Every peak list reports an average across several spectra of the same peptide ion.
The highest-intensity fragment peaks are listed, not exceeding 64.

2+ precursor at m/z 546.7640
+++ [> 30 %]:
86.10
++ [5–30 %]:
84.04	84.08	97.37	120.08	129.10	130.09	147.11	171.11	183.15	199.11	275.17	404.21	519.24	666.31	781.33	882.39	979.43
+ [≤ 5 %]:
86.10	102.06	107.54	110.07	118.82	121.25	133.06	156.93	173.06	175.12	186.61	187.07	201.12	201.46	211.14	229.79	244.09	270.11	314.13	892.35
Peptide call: LPTDFN[+0.9840]EGAK
Probability: 0.99
Alternative assignments: n/a
Modifications: deamidation on N6; Share of listed intensity explained: 87%; Backbone bonds with an ion: 8 of 9; Taxon: Escherichia coli; Stretches of unproven order: G8-A9
Fragment assignments: 84.04 imm E-H2O, 84.08 imm K-NH3, 86.10 imm L/I, 102.06 imm E, 120.08 imm F, 129.10 y1-H2O, 130.09 y1-NH3, 147.11 y1, 171.11 int PT-CO, 183.15 a2, 187.07 int EG, 199.11 int PT, 201.12 y2-NH3, 211.14 b2, 275.17 y3, 314.13 int PTD, 404.21 y4, 519.24 y5, 666.31 y6, 781.33 y7, 882.39 y8, 979.43 y9

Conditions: Sample source (organism): Escherichia coli. Fragmentation by HCD.